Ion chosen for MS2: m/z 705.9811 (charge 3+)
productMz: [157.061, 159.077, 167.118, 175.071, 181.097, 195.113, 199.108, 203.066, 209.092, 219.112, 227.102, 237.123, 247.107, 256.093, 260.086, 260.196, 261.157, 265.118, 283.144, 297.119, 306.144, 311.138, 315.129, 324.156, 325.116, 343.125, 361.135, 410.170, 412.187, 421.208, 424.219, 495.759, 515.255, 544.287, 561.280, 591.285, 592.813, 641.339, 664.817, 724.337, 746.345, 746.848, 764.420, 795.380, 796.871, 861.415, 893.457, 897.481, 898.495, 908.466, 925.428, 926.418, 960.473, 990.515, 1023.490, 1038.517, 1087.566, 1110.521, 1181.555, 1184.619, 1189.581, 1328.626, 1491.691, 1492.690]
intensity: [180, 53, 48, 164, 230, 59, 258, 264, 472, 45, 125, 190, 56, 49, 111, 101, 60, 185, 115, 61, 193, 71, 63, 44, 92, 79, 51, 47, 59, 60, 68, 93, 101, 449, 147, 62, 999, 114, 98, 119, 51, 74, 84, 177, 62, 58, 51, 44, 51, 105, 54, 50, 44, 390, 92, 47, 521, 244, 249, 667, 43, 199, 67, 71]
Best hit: SDGTYTYFASDIAYHYNK - 99%
Modified residues: none
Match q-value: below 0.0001
From protein: Arginine--tRNA ligase (argS, O67068)
Position in protein: 334-351
Organism: Aquifex aeolicus
Residues the ladder does not order: S1-D2, N17-K18
Assigned peaks:
b2+ 203.066
y10+ 1181.555
y9+ 1110.521
y11+ 1328.626
internal FAS 306.144
y6+ 795.380
a2+ 175.071
y4+ 561.280
y5+ 724.337
b3+ 260.086
y7+ 908.466
y11++ 664.817
y8+ 1023.490
b4-H2O+ 343.125
y12++ isotope 746.848
y12+ isotope 1492.690
y3+ 424.219
y12+ 1491.691
y10++ 591.285
y13++ 796.871
y2+ 261.157
internal TYF 412.187
b4+ 361.135
y12++ 746.345
Another precursor seems to contribute: EPPPPEFIDELK (2+), giving b2+ 227.102, y2+ 260.196, b3+ 324.156, b4+ 421.208, y6+ 764.420, y7+ 893.457, y8+ 990.515, y9+ 1087.566, y10+ 1184.619

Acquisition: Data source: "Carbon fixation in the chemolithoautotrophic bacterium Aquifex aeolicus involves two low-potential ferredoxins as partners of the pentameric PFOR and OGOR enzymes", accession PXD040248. In terms of species, the sample is from Aquifex aeolicus. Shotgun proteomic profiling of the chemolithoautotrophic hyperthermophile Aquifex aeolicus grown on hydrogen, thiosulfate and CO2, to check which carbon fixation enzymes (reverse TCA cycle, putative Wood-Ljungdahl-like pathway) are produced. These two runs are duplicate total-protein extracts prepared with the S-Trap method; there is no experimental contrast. Sample details: strain: VF5; material: cells; medium: SME mineral medium with thiosulfate under H2/CO2; time: late exponential phase; extract: total protein extract (5% SDS), S-Trap digestion. Digestion of the proteins employed trypsin. Spectra were acquired by HCD fragmentation; the instrument was Q Exactive.